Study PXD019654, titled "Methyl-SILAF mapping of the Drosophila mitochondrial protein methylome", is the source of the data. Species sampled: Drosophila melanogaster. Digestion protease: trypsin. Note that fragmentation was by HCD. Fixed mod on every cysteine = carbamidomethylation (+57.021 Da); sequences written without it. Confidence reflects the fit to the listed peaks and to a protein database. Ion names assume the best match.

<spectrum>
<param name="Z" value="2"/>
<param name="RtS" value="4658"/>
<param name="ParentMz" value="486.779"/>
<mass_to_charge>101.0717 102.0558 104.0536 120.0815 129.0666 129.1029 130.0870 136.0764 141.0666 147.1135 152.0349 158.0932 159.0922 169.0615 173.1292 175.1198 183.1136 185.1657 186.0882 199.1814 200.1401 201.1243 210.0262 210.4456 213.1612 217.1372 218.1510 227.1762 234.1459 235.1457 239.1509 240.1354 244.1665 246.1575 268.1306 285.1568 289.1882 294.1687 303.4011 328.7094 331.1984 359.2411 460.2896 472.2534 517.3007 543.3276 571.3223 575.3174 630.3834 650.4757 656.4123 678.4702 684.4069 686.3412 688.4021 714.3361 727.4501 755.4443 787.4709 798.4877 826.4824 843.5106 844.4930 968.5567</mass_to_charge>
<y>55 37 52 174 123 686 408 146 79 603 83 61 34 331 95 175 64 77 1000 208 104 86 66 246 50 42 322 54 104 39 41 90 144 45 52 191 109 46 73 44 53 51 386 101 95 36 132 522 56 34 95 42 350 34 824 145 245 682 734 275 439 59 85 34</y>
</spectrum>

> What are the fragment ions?
mz,ion
186.09,b(2)
688.40,y(6)
787.47,y(7)
575.32,y(5)
460.29,y(4)
169.06,b(2)-NH3
285.16,b(3)
175.12,y(1)
158.09,a(2)
101.07,immonium Q
268.13,b(3)-NH3
359.24,y(3)
246.16,y(2)

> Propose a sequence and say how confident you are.
GQVLDTLAR
Confidence: 0.99
Competing matches: -
Further peaks fit a co-eluting peptide: SLRDVLAAK, charge 2, m/z 486.80; its peaks: y(1) 147.11, b(2) 201.12, y(2) 218.15, y(3) 289.19, b(4) 472.25, b(5) 571.32, b(6) 684.41, b(7) 755.44, b(8) 826.48